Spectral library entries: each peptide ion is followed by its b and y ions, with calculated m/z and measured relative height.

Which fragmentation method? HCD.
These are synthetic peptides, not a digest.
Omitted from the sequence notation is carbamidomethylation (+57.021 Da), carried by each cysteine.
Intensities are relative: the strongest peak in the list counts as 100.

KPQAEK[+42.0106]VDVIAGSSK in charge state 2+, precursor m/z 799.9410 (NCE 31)
147.11 : 22 = y1
226.15 : 31 = b2
234.14 : 43 = y2
321.18 : 25 = y3
354.21 : 19 = b3
378.20 : 61 = y4
425.25 : 6 = b4
449.24 : 84 = y5
469.75 : 18 = b8++
519.28 : 9 = b9++
554.29 : 20 = b5
562.32 : 36 = y6
575.83 : 7 = b10++
661.39 : 29 = y7
687.37 : 6 = y13++
724.40 : 8 = b6
735.89 : 100 = y14++
776.41 : 48 = y8
823.47 : 19 = b7
875.48 : 27 = y9
938.49 : 42 = b8
1037.56 : 54 = b9
1045.59 : 23 = y10
1150.65 : 37 = b10
1174.63 : 22 = y11
1221.68 : 18 = b11
1245.67 : 52 = y12
1365.74 : 7 = b13
1373.73 : 21 = y13
1470.78 : 31 = y14

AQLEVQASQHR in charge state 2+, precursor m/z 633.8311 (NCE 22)
200.10 : 100 = b2
442.23 : 33 = b4
527.27 : 33 = y4
534.28 : 100 = y9++
598.31 : 67 = y5
726.36 : 100 = y6
825.43 : 67 = y7
954.48 : 67 = y8
1067.56 : 67 = y9

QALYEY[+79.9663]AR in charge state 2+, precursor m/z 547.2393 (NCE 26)
175.12 : 7 = y1
200.10 : 23 = b2
246.16 : 6 = y2
313.19 : 22 = b3
391.15 : 49 = y5++
447.69 : 15 = y6++
489.19 : 39 = y3
618.23 : 75 = y4
781.29 : 100 = y5
894.38 : 53 = y6
965.41 : 10 = y7

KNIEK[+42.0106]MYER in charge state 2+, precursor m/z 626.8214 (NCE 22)
175.12 : 16 = y1
243.15 : 5 = b2
356.23 : 6 = b3
467.22 : 4 = y3
485.27 : 12 = b4
562.77 : 5 = y8++
598.27 : 13 = y4
655.38 : 3 = b5
768.37 : 29 = y5
897.41 : 33 = y6
949.48 : 4 = b7
1010.50 : 43 = y7
1078.52 : 10 = b8
1124.54 : 100 = y8

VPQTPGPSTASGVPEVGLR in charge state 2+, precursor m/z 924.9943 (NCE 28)
175.12 : 6 = y1
197.13 : 7 = b2
325.19 : 7 = b3
345.22 : 9 = y3
426.23 : 42 = b4
444.29 : 9 = y4
580.31 : 4 = b6
635.34 : 8 = y13++
663.85 : 3 = y14++
670.39 : 36 = y6
712.38 : 71 = y15++
762.90 : 20 = y16++
769.46 : 3 = y7
826.48 : 7 = y8
826.93 : 3 = y17++
875.46 : 26 = y18++
913.51 : 13 = y9
984.55 : 11 = y10
1080.53 : 5 = b12
1085.59 : 5 = y11
1179.60 : 7 = b13
1269.68 : 13 = y13
1326.70 : 14 = y14
1423.75 : 100 = y15
1524.80 : 7 = y16
1652.86 : 6 = y17

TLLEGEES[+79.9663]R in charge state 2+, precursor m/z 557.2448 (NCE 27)
175.12 : 5 = y1
215.14 : 100 = b2
328.22 : 21 = b3
342.12 : 2 = y2
450.18 : 15 = y7++
457.27 : 7 = b4
471.16 : 2 = y3
506.72 : 3 = y8++
657.22 : 48 = y5
786.27 : 33 = y6
899.35 : 80 = y7
1012.43 : 2 = y8